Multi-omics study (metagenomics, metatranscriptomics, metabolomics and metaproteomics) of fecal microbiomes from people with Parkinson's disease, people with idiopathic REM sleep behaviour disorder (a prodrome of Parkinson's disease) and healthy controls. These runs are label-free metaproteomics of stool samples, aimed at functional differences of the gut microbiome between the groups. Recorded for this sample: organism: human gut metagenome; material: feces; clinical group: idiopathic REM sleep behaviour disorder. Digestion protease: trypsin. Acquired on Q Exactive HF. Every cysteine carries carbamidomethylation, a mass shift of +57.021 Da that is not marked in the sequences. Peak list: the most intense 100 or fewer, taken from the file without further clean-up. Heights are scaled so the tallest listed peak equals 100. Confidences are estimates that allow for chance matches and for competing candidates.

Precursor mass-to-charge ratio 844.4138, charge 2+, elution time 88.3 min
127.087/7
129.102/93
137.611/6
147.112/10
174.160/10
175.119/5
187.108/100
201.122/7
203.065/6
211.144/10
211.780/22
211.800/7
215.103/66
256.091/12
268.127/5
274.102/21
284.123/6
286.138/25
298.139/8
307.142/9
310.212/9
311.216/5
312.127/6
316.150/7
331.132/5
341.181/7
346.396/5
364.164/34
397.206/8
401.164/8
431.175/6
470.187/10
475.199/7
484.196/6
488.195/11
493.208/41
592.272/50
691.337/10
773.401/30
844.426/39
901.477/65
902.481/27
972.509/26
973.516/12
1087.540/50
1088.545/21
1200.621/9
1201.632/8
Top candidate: DVADSIDAPLVVEGCK
Match confidence: 99%
Lower-ranked matches: none
Calculated monoisotopic mass: 1686.8135 Da; Share of listed intensity explained: 83%; Backbone bonds with an ion: 13 of 15; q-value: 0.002; Neutral mass: 1686.813 Da
Ions assigned:
129.10 y1-H2O
147.11 y1
187.11 a2
201.12 internal SI
203.07 internal DS
211.14 internal PL
215.10 b2
256.09 internal ADS-H2O
268.13 b3-H2O
274.10 internal ADS
284.12 internal DAP
286.14 b3
298.14 internal DSI-H2O
307.14 y2
310.21 internal PLV
316.15 internal DSI
364.16 y3
397.21 internal IDAP
401.16 b4
431.18 internal DSID
470.19 b5-H2O
488.20 b5
493.21 y4
592.27 y5
691.34 y6
901.48 y8
902.48 y8 M+1
972.51 y9
973.52 y9 M+1
1087.54 y10
1088.55 y10 M+1
1200.62 y11
1201.63 y11 M+1